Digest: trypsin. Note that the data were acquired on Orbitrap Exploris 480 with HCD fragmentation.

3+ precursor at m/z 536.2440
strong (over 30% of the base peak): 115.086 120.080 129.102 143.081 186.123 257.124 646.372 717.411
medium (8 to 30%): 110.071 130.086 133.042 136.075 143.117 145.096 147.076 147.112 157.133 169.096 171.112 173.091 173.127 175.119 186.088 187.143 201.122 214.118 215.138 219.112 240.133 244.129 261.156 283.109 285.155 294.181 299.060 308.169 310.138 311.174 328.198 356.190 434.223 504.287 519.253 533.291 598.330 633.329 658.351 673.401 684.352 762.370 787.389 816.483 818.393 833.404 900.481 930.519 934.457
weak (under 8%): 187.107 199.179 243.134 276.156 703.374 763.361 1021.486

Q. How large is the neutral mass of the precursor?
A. Result 1605.710 Da; calc: (m/z − 1.00728) × 3.

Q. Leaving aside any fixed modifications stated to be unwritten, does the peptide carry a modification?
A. Yes: oxidation on M1.

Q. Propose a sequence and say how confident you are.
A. M[+15.9949]YAGFSTAEESNKR - 99%

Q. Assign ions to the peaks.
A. imm(F) = 120.080; imm(Y) = 136.075; y1 = 175.119; a2 = 283.109; y4 = 504.287; y5 = 633.329; y6 = 762.370; y7 = 833.404; y8 = 934.457; y9 = 1021.486
Probable second peptide in the scan: AANVALVGTEK (2+, m/z 536.80): b2 = 143.081; y1 = 147.112; b3 = 257.124; y2 = 276.156; b4 = 356.190; y4 = 434.223; y5 = 533.291; y6 = 646.372; y7 = 717.411; y8 = 816.483; y9 = 930.519